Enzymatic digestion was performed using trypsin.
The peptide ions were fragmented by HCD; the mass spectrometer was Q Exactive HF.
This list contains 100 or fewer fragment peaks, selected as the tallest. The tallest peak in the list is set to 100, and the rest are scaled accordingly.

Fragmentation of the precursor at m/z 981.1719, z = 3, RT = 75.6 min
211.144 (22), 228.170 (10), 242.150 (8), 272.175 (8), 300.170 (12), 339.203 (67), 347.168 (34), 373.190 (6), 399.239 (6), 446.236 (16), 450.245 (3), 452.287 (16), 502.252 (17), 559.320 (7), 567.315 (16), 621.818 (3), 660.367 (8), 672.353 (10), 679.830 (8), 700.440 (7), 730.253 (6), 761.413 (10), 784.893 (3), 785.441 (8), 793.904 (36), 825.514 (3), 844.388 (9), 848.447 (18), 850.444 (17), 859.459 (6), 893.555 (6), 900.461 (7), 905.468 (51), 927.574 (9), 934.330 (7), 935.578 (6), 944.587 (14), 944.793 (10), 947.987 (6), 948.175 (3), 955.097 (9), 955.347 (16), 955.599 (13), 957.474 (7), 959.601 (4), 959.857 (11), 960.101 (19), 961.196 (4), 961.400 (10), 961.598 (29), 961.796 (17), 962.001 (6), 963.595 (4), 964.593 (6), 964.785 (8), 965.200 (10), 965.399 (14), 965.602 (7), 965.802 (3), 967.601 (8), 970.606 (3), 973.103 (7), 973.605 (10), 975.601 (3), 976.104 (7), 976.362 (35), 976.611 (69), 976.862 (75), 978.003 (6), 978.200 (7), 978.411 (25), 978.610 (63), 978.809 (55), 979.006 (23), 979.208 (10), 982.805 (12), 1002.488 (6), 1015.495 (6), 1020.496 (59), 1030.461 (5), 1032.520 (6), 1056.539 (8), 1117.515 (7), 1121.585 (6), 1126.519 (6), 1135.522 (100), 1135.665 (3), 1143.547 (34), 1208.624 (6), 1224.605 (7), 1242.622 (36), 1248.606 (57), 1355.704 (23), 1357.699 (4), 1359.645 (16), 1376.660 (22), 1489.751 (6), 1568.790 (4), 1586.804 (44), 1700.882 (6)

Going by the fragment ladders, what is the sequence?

A neutral mass of 2940.494 Da follows from the precursor at m/z 981.1719 with charge 3+.

For the y series, read from the C-terminus and start from water plus a proton (19.018):
y? 347.168: +328.150 = a stretch that the mass alone does not identify
y? 446.236: +99.068 = V
y? 559.320: +113.084 = L/I
y? 660.367: +101.047 = T
y? 761.413: +101.046 = T
y? 848.447: +87.034 = S
y? 905.468: +57.021 = G
y? 1020.496: +115.028 = possibly D
y? 1135.522: +115.026 = D
y? 1248.606: +113.084 = L/I
y? 1376.660: +128.054 = Q
y? 1489.751: +113.091 = L/I
y? 1586.804: +97.053 = P
What is left from the last y ion to MH+: 1354.70 = a stretch that the mass alone does not identify

b ladder, starting at 1.007 for a proton, read from the N-terminus:
b2 300.170: +299.163 = a gap (could be L/I + W, in either order)
b3 399.239: +99.069 = V
b5 672.353: +273.114 = a gap (could be C(+57.02) + L/I, or S + W, in either order)
b6 785.441: +113.088 = L/I
b7 900.461: +115.020 = D
b8 1015.495: +115.034 = D
b9 1143.547: +128.052 = Q
b10 1242.622: +99.075 = V
b11 1355.704: +113.082 = L/I

Result: [299.163 Da]V[273.114 Da]LDDQVLPLQLD[115.028 Da]GSTTLV[328.150 Da], incomplete where a mass is shown. L = Leu or Ile.

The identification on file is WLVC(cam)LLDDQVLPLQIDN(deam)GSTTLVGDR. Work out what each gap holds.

299.163 Da is WL, whose residues add up to 299.163.
273.114 Da is C(cam)L, whose residues add up to 273.115.
115.028 Da is N(deam), whose residues add up to 115.027.
328.150 Da is GDR, whose residues add up to 328.150.
Total: 2940.490 Da calculated, 2940.494 Da from the precursor.

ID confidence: 0.99
Annotated peaks: 211.144 -> int(LP) | 242.150 -> int(LQ) | 272.175 -> a2+ | 300.170 -> b2+ | 339.203 -> int(PLQ) | 347.168 -> y3+ | 373.190 -> int(LVC(cam)) | 399.239 -> b3+ | 446.236 -> y4+ | 452.287 -> int(LPLQ) | 559.320 -> y5+ | 567.315 -> int(PLQID) | 660.367 -> y6+ | 672.353 -> b5+ | 679.830 -> y13-H2O++ | 761.413 -> y7+ | 784.893 -> y15-H2O++ | 785.441 -> b6+ | 793.904 -> y15++ | 848.447 -> y8+ | 850.444 -> y16++ | 900.461 -> b7+ | 905.468 -> y9+ | 1002.488 -> y10-H2O+ | 1015.495 -> b8+ | 1020.496 -> y10+ | 1117.515 -> y11-H2O+ | 1126.519 -> b9-NH3+ | 1135.522 -> y11+ | 1143.547 -> b9+ | 1224.605 -> b10-H2O+ | 1242.622 -> b10+ | 1248.606 -> y12+ | 1355.704 -> b11+ | 1359.645 -> y13-NH3+ | 1376.660 -> y13+ | 1489.751 -> y14+ | 1568.790 -> y15-H2O+ | 1586.804 -> y15+